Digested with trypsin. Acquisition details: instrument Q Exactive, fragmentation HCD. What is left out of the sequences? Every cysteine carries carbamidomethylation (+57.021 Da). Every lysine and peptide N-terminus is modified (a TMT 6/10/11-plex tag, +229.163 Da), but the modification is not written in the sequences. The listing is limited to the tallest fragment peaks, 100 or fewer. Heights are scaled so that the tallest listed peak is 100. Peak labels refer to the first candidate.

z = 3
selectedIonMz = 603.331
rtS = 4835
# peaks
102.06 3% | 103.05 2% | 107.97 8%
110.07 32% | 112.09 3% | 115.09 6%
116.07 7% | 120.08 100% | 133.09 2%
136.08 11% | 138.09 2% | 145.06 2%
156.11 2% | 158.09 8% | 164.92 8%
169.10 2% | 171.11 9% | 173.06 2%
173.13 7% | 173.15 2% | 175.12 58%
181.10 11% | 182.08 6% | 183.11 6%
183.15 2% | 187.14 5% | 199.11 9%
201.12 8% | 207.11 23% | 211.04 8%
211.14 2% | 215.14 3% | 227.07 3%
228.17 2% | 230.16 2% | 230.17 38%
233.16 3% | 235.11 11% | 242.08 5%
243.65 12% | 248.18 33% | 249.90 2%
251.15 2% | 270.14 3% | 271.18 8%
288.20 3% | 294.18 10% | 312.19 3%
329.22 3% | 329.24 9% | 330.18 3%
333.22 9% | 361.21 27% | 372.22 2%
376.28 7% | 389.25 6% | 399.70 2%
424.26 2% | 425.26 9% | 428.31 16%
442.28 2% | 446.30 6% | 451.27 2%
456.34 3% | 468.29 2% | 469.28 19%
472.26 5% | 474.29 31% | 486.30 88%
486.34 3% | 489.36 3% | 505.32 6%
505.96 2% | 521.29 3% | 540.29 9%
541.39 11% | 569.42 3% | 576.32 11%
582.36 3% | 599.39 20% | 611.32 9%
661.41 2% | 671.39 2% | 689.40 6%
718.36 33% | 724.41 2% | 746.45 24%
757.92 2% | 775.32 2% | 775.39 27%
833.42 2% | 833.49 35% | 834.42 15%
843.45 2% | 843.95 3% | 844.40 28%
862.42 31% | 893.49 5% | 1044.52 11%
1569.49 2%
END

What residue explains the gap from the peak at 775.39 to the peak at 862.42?
A difference of 87.03 is observed; it matches serine (S), residue mass 87.03.

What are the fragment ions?
y1+ at 175.12, y2+ at 288.20, y3+ at 389.25, y4+ at 486.30, y4++ at 243.65, y5+ at 599.39, y6+ at 746.45, y7+ at 833.49, b1+ at 361.21, b2+ at 474.29, b4+ at 718.36, b5+ at 775.39, b6+ at 862.42, y1-NH3+ at 158.09, y2-NH3+ at 271.18, y3-NH3+ at 372.22, y4-H2O+ at 468.29, y4-NH3+ at 469.28, y5-NH3+ at 582.36, b6-H2O+ at 844.40, b8-H2O+ at 1044.52, a1+ at 333.22, a2+ at 446.30, a6+ at 834.42, int. GS at 145.06, int. PT-CO at 171.11, int. N[Deamidated]G at 173.06, int. SL-CO at 173.13, int. PT-H2O at 181.10, int. SL-H2O at 183.11, int. LP-CO at 183.15, int. TL-CO at 187.14, int. PT at 199.11, int. SL at 201.12, int. SF-CO at 207.11, int. LP at 211.14, int. TL at 215.14, int. SF at 235.11, int. LPT-H2O at 294.18, int. LPT at 312.19, imm. E at 102.06, imm. R-NH3 at 112.09, imm. F at 120.08, cleaved tag at 230.17

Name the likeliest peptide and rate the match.
MIEN[Deamidated]GSLSFLPTLR
Match confidence: near certain

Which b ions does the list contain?
b1, b2, b4, b5 and b6.

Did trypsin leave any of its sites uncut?
Zero.

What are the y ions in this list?
y1, y2, y3, y4, y5, y6 and y7.

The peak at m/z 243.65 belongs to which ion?
It is y4++ at m/z 243.65: the last 4 residues (PTLR), charge 2+.